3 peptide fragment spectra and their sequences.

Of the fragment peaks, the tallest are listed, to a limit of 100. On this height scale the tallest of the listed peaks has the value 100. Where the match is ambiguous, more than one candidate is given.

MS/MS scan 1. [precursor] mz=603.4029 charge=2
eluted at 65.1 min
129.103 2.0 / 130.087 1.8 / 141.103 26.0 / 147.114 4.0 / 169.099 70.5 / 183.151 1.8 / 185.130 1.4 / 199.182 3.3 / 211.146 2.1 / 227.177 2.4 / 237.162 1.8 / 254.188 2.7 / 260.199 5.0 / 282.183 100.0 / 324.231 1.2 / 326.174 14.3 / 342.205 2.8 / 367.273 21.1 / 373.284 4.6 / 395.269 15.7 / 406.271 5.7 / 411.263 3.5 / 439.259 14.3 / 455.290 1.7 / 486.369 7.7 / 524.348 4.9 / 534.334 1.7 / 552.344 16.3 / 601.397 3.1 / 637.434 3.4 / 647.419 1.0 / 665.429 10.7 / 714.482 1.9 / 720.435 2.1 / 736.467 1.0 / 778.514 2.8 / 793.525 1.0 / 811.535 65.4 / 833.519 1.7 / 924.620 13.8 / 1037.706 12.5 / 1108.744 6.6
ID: PALLPLDLLLK
Certainty: very high, 99%
Cleavages seen: 10 of 10; Species: Homo sapiens
Fragment matches: 147.114: y1 +K | 260.199: y2 +L | 373.284: y3 +L | 486.369: y4 +L | 601.397: y5 +D | 714.482: y6 +L | 811.535: y7 +P | 406.271: y7 2+ | 924.620: y8 +L | 1037.706: y9 +L | 1108.744: y10 +A | 169.099: b2 +PA | 282.183: b3 +L | 395.269: b4 +L | 720.435: b7 +PLD | 833.519: b8 +L | 129.103: y1-H2O | 130.087: y1-NH3 | 793.525: y7-H2O | 141.103: a2 | 254.188: a3 | 367.273: a4 | 183.151: internal LP-CO | 185.130: internal AL | 199.182: internal LL-CO | 211.146: internal LP | 227.177: internal LL | 324.231: internal LLP | 326.174: internal PLD | 342.205: internal LDL | 439.259: internal LPLD | 455.290: internal LDLL | 552.344: internal PLDLL | 665.429: internal PLDLLL

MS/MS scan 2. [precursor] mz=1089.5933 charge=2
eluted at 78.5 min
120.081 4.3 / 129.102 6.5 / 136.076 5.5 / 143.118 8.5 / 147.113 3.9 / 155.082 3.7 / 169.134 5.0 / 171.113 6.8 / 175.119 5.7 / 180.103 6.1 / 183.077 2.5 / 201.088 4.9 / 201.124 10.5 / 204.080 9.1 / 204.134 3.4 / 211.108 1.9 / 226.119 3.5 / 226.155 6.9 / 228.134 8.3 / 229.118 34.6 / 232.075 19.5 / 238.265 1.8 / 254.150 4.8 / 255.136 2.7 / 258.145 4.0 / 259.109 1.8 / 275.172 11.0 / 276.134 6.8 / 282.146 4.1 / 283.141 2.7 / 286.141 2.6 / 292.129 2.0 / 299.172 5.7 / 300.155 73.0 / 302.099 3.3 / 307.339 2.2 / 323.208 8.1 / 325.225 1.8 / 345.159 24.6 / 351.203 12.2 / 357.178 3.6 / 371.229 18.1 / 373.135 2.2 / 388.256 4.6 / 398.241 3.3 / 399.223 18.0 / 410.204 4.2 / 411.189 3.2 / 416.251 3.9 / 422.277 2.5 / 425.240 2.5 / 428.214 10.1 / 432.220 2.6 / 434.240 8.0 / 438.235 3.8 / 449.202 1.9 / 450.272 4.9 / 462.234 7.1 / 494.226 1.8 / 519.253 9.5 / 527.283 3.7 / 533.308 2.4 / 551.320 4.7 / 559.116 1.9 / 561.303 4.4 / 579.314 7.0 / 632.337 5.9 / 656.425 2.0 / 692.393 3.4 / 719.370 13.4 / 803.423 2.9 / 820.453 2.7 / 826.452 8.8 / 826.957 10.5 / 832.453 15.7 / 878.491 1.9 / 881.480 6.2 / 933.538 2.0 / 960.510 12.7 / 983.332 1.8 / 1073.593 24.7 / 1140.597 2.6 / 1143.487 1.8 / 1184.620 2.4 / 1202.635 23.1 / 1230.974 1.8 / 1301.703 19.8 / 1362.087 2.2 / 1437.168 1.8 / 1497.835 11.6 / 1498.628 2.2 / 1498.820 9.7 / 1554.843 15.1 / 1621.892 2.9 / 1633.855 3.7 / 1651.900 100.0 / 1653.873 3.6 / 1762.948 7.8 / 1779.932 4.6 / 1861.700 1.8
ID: VEAVQPGPVVELQLSLSQER
Certainty: very high, 99%
Cleavages seen: 16 of 19; Species: Homo sapiens
Fragment matches: 175.119: y1 +R | 432.220: y3 +QE | 519.253: y4 +S | 632.337: y5 +L | 719.370: y6 +S | 832.453: y7 +L | 960.510: y8 +Q | 1073.593: y9 +L | 1202.635: y10 +E | 1301.703: y11 +V | 1497.835: y13 +PV | 1554.843: y14 +G | 1651.900: y15 +P | 826.452: y15 2+ | 229.118: b2 +VE | 300.155: b3 +A | 399.223: b4 +V | 527.283: b5 +Q | 1184.620: y10-H2O | 1762.948: y16-NH3 | 881.480: y16-H2O 2+ | 211.108: b2-H2O | 282.146: b3-H2O | 201.124: a2 | 371.229: a4 | 143.118: internal AV-CO | 155.082: internal PG | 171.113: internal AV | 183.077: internal EA-H2O | 201.088: internal EA | 226.119: internal QP | 228.134: internal VQ | 254.150: internal GPV | 283.141: internal QPG | 299.172: internal AVQ | 351.203: internal PGPV | 425.240: internal PVVE | 428.214: internal EAVQ | 450.272: internal PGPVV | 579.314: internal PGPVVE | 826.957: y15 2+ M+1

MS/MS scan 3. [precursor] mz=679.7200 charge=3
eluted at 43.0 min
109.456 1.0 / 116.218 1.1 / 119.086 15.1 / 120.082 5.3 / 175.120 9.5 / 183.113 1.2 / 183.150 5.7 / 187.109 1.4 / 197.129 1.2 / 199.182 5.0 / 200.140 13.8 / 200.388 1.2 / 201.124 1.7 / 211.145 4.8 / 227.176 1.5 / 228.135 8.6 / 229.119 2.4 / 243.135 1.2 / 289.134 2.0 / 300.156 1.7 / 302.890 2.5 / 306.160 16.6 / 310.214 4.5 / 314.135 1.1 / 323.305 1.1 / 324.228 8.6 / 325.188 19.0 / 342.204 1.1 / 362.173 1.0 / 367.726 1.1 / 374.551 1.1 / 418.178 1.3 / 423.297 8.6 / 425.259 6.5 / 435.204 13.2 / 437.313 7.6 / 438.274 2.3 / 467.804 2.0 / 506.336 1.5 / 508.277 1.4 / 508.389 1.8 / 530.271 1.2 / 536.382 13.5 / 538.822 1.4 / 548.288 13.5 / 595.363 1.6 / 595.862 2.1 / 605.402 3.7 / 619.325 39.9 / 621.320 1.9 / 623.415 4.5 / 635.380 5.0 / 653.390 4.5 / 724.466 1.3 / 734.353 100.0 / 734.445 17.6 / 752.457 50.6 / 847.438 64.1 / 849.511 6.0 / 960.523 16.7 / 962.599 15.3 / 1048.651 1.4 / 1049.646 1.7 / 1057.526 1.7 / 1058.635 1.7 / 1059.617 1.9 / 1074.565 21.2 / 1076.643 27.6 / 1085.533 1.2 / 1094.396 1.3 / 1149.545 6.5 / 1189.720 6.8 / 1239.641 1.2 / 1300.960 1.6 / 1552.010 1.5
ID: VPLLLSEPINIIDALEMR at M+1
Certainty: high, 90%
Cleavages seen: 16 of 17; Species: Homo sapiens
Fragment matches: 175.120: y1 +R | 306.160: y2 +M | 435.204: y3 +E | 548.288: y4 +L | 619.325: y5 +A | 734.353: y6 +D | 847.438: y7 +I | 960.523: y8 +I | 1074.565: y9 +N | 197.129: b2 +VP | 310.214: b3 +L | 423.297: b4 +L | 536.382: b5 +L | 623.415: b6 +S | 752.457: b7 +E | 849.511: b8 +P | 962.599: b9 +I | 1076.643: b10 +N | 1189.720: b11 +I | 289.134: y2-NH3 | 418.178: y3-NH3 | 605.402: b6-H2O | 734.445: b7-H2O | 1058.635: b10-H2O | 1059.617: b10-NH3 | 508.389: a5 | 724.466: a7 | 1048.651: a10 | 183.113: internal LS-H2O | 183.150: internal PL-CO | 199.182: internal LL-CO | 200.140: internal IN-CO | 201.124: internal LS | 211.145: internal PL | 227.176: internal LL | 228.135: internal IN | 229.119: internal ID | 243.135: internal LE | 300.156: internal IDA | 314.135: internal SEP | 324.228: internal PLL | 325.188: internal PIN | 342.204: internal IID | 437.313: internal PLLL | 438.274: internal PINI | 653.390: internal PLLLSE | 1049.646: a10 M+1

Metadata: Species of origin: Homo sapiens. Digestion protease: trypsin. Fragment ions were generated by HCD.